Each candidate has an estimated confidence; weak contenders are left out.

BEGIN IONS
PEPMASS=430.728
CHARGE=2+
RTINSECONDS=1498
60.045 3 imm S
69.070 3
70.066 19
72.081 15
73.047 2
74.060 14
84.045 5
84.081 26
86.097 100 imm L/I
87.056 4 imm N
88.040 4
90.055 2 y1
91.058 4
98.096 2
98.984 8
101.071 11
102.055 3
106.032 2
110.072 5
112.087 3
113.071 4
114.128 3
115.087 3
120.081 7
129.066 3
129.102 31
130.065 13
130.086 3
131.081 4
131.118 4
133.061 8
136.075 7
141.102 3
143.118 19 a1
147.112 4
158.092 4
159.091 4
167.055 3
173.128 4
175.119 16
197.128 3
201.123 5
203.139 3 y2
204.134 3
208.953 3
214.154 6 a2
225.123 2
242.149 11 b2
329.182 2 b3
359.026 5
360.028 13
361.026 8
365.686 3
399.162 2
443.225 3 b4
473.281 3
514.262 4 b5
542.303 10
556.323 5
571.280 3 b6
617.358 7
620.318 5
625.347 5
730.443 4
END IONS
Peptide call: (cam)-IASNAGSIA - fair, 75% / something unlisted - speculative, 25%
Neutral mass: 859.441 Da

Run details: The sample is from Homo sapiens. Sample conditions: strain: HepG2; material: cell lysate; genotype: stable expression of FLAG-tagged CAD; treatment: pull-down with bait FLAG-CAD; extract: anti-FLAG M2 affinity purification, on-bead tryptic digest. Protein cleavage by trypsin. These are HCD spectra acquired on Q Exactive.